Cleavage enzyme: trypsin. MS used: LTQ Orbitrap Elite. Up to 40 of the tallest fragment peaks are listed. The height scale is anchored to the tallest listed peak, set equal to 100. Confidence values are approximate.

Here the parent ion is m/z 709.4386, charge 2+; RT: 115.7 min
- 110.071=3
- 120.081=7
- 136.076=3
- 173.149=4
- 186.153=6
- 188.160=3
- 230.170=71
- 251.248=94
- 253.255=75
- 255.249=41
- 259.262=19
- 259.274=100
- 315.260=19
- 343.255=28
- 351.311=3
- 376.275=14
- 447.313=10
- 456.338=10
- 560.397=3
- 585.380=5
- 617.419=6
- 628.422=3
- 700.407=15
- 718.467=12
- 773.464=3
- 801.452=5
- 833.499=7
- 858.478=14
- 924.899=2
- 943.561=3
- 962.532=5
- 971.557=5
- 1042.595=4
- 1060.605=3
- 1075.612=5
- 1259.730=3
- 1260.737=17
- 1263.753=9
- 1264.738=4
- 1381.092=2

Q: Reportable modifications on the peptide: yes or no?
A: Yes: a TMT 6/10/11-plex tag on the N-terminus and a TMT 6/10/11-plex tag on K9.

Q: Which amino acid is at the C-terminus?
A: Lysine (K).

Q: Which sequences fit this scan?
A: (+229.16)-LIEDTGLAK(+229.16) (99%)

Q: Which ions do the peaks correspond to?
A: y1 376.275 | y2 447.313 | y3 560.397 | y4 617.419 | y5 718.467 | y6 833.499 | y7 962.532 | y8 1075.612 | b1 343.255 | b2 456.338 | b3 585.380 | b4 700.407 | b5 801.452 | b6 858.478 | b7 971.557 | b8 1042.595 | a1 315.260 | a5 773.464 | a7 943.561 | intact tag 230.170